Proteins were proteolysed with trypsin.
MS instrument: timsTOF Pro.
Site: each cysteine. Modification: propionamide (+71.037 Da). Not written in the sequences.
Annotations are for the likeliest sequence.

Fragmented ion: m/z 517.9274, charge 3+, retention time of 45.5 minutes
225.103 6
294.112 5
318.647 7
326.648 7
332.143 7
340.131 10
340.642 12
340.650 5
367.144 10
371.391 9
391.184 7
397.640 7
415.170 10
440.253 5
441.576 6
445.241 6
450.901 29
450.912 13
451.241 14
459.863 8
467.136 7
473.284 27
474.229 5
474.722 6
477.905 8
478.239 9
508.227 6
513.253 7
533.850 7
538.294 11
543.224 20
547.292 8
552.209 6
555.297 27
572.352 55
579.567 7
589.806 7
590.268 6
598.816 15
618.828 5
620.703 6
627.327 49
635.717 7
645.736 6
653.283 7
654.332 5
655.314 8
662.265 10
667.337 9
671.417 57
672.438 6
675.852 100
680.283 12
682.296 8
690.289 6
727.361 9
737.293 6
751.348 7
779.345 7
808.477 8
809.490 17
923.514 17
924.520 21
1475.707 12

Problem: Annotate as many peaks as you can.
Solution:
450.90  y12+++
473.28  y4
543.22  internal-PGSWD
555.30  y9++
572.35  y5
589.81  y10-H2O++
598.82  y10++
627.33  y11++
667.34  y12-NH3++
671.42  y6
675.85  y12++
680.28  internal-PGSWDH
808.48  y7
923.51  y8

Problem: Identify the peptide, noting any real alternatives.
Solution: SNPGSWDHVVGQIR - 99%